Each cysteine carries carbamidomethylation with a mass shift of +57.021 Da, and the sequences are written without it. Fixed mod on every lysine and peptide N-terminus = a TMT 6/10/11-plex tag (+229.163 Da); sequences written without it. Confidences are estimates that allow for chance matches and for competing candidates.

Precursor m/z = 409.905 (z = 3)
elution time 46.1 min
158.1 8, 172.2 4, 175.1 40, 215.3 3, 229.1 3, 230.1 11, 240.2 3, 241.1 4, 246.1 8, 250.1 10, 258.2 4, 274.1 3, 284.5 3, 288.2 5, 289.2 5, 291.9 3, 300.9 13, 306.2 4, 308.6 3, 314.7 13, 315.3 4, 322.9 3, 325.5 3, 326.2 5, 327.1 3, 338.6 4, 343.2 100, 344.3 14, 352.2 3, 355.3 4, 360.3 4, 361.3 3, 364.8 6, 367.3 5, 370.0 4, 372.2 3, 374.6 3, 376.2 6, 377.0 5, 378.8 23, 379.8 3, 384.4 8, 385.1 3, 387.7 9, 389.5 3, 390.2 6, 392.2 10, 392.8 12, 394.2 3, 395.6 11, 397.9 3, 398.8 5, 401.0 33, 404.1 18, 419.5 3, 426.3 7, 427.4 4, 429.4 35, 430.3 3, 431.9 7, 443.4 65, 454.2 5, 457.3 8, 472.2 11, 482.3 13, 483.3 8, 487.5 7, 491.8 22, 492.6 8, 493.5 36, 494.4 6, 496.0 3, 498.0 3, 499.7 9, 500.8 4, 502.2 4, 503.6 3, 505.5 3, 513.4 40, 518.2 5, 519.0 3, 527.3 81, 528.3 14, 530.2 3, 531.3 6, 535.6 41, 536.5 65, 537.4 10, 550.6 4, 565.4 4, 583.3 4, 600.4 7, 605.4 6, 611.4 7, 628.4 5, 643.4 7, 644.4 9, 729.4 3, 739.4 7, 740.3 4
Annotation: 175.1 = y1 +R, 246.1 = y2 +A, 472.2 = y4 +EP, 300.9 = y5^2 +Q, 729.4 = y6 +E, 250.1 = b2^2 +IR, 628.4 = b3 +E, 314.7 = b3^2, 378.8 = b4^2 +Q, 491.8 = b6^2 +EP, 527.3 = b7^2 +A, 482.3 = b2-17, 343.2 = y3 or b1, 443.4 = y7^2 or b5^2, 404.1 = parent-18^3
Matches: {"IREQEPAR": "99%"}
Matched intensity: 39% | Bond coverage: 5 of 7 | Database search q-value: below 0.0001 | Protein: Proliferation marker protein Ki-67 (MKI67, P46013) | Organism: Homo sapiens | Neutral mass: 1226.693 Da | Order taken from the database: I1-R2, E5-P6

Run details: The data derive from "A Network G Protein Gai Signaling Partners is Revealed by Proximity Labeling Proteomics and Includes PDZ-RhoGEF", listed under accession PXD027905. Biological source: Homo sapiens. The study used BioID2 proximity labeling in intact cells to find proteins that selectively interact with the GTP-bound (active) form of Gαi1. Biotinylated proteins from cells expressing BioID2-tagged Gαi1 constructs, including a constitutively active mutant, were compared by TMT 10-plex quantitative proteomics. All conditions are multiplexed in one pooled, fractionated sample. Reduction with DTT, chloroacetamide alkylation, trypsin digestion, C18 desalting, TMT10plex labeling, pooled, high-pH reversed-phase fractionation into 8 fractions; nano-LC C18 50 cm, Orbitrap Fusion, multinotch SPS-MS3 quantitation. For digestion, trypsin was used. Note that the data were acquired on Orbitrap Fusion with CID fragmentation. The fragment scans are low resolution (about ±0.5 m/z).